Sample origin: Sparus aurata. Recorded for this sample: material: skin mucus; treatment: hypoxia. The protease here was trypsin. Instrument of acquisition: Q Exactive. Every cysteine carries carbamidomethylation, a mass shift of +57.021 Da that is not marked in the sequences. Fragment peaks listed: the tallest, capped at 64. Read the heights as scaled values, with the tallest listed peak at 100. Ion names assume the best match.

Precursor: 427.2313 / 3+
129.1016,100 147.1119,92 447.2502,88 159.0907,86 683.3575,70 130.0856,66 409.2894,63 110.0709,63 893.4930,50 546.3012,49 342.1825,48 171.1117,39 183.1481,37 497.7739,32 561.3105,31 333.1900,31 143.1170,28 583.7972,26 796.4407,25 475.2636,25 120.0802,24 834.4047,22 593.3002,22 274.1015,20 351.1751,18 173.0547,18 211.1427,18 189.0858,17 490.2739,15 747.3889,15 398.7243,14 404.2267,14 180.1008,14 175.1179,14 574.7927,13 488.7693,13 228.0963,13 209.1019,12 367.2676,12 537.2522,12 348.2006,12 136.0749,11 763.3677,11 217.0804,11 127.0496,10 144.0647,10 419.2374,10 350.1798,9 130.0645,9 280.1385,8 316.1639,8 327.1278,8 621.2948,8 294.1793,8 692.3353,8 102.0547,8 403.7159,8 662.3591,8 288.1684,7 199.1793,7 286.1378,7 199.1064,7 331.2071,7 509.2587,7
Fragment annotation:
ion	m/z
y1 +K	147.1119
y2 +W	333.1900
y3 +A	404.2267
y4 +A	475.2636
y5 +A	546.3012
y6 +H	683.3575
y6^2	342.1825
y7 +L	796.4407
y7^2	398.7243
y8 +P	893.4930
y8^2	447.2502
y9^2 +T	497.7739
y11^2 +GD	583.7972
b2 +LG	171.1117
b3 +D	286.1378
y1-H2O	129.1016
y1-NH3	130.0856
y2-NH3	316.1639
y9-H2O^2	488.7693
y11-H2O^2	574.7927
a2	143.1170
GD internal	173.0547
PL-CO internal	183.1481
DT-CO internal	189.0858
TP internal	199.1064
HA internal	209.1019
PL internal	211.1427
DT internal	217.0804
GDT internal	274.1015
HAA internal	280.1385
PLH internal	348.2006
HAAA internal	351.1751
PLHA internal	419.2374
PLHAA internal	490.2739
PLHAAA internal	561.3105
imm. H	110.0709
imm. W	159.0907
Plausible peptides:
- LGDTPLHAAAWK (secure)
Modifications: none | Calculated mass: 1278.6721 Da | Precursor error: -0.0 ppm | Intensity explained: 77% | Organism: Sparus aurata | Residues the ladder does not order: none